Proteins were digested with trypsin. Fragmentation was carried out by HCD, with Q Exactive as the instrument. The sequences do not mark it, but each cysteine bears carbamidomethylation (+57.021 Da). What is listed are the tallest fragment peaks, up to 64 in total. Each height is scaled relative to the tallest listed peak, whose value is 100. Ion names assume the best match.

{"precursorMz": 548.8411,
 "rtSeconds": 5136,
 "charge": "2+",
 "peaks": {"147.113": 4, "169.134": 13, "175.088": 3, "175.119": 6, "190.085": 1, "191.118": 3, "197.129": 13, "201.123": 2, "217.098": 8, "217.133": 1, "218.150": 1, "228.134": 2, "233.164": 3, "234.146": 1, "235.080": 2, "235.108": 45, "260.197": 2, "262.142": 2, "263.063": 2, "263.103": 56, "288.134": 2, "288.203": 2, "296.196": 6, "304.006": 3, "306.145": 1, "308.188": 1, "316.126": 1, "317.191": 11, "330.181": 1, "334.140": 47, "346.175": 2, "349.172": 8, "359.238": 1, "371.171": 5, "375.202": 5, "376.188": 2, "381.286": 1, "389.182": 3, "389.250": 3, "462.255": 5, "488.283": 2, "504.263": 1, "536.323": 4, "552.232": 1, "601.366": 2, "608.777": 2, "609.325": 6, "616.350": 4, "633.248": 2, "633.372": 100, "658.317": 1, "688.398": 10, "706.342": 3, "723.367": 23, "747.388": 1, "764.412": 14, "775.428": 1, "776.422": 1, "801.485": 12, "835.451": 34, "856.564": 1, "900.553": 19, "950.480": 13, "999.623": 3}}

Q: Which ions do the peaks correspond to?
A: 175.119 is y1, 288.203 is y2, 359.238 is y3, 488.283 is y4, 601.366 is y5, 688.398 is y6, 801.485 is y7, 900.553 is y8, 999.623 is y9, 197.129 is b2, 296.196 is b3, 169.134 is a2

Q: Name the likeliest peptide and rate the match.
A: PVVLSLEALR (confidence 0.99)

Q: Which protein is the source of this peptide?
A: Nesprin-2 (SYNE2, F1MF78), residues 5310 to 5319 (shared; other genes: 1).